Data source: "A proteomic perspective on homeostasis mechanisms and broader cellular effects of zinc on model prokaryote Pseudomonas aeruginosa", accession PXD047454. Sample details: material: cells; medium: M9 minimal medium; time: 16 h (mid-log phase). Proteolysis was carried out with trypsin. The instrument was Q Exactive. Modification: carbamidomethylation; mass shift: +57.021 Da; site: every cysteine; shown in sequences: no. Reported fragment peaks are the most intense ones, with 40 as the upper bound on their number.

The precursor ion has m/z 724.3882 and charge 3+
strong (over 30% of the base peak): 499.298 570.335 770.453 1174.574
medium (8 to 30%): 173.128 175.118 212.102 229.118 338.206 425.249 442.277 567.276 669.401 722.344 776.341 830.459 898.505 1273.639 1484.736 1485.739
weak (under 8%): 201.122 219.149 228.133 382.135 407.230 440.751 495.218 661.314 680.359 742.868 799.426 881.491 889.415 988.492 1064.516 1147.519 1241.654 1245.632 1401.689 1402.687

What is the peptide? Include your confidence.
[Gln->pyro-Glu]-QLLDGGLLHEDVQTVAGPGLR
Estimated probability: 0.99
Next best: nothing close

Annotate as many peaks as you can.
570.335 y(6), 499.298 y(5), 1174.574 b(11), 770.453 y(8), 1273.639 b(12), 442.277 y(4), 669.401 y(7), 175.118 y(1), 1485.739 b(14)-H2O iso1, 567.276 b(6), 212.102 int GPG, 1484.736 b(14)-H2O, 229.118 int LD, 425.249 y(4)-NH3, 338.206 b(3), 173.128 int TV-CO, 898.505 y(9), 201.122 int TV, 680.359 b(7), 228.133 int VQ, 1241.654 y(12), 1401.689 b(13), 382.135 int HED, 495.218 int LHED, 440.751 y(9)-H2O++, 742.868 b(14)-H2O++